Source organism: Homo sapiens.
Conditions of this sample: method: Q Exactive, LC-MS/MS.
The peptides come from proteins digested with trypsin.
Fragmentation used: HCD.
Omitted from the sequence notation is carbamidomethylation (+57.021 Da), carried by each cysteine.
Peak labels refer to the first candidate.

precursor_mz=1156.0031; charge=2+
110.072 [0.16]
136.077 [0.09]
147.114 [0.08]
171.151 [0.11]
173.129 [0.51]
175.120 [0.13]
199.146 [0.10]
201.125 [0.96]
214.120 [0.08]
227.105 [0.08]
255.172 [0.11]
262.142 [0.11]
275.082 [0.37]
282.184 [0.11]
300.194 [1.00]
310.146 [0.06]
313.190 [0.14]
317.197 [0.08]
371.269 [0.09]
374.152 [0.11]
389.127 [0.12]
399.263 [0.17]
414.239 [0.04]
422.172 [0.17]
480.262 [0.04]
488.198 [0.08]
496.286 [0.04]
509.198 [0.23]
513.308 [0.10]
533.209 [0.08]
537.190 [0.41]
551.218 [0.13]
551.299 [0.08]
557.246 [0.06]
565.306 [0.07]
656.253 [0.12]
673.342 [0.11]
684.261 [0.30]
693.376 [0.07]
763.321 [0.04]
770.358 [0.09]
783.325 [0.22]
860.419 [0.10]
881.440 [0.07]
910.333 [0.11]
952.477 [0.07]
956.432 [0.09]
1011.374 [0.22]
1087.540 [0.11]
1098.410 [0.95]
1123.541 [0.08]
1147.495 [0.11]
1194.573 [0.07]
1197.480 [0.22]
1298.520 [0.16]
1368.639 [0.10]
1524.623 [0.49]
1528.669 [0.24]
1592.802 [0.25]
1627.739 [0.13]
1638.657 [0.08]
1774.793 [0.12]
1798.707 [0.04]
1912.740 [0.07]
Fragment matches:
175.12  y1
317.20  y3
480.26  y4
551.30  y5
693.38  y7
881.44  y9
952.48  y10
1123.54  y12
1194.57  y13
1368.64  y15
1528.67  y16
1627.74  y17
1774.79  y18
956.43  y19 2+
537.19  b5
684.26  b6
783.33  b7
509.20  a5
1147.50  prec-NH3 2+
214.12  int AAA
374.15  int NAGM
110.07  imm(H)
136.08  imm(Y)
First choice: [Gln->pyro-Glu]-QGCAHFVCSSAGNAGMAAAYAAR
Chance of being right: 0.99
Matched intensity: 27% | Cleavages seen: 14 of 22